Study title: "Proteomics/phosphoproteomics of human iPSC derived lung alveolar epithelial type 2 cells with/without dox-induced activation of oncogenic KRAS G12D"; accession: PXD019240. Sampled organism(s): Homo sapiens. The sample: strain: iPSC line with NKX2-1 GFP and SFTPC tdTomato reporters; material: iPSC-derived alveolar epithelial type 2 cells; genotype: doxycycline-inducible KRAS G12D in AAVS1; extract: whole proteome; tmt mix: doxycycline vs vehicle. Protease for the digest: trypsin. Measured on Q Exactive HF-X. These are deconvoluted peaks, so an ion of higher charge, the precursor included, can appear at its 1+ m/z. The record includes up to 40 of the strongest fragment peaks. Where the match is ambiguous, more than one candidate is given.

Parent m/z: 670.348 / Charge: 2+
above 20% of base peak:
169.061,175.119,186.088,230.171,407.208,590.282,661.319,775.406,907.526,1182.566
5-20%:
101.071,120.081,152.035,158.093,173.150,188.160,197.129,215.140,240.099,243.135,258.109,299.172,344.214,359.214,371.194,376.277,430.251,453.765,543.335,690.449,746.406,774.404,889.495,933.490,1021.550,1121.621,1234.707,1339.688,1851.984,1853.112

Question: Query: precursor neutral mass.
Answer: 1338.681 Da, the result of (m/z minus 1.00728) times 2.

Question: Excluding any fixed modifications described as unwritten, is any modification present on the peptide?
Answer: Yes, the following: a TMT 6/10/11-plex tag on the N-terminus.

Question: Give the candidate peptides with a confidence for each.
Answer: [TMT6plex]-EAIFQDTMR, probability 0.99

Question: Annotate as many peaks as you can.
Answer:
m/z 101.07: imm Q
m/z 120.08: imm F
m/z 158.09: y1-NH3
m/z 175.12: y1
m/z 230.17: intact tag
m/z 359.21: b1
m/z 407.21: y3
m/z 430.25: b2
m/z 543.34: b3
m/z 933.49: b6
m/z 1339.69: prec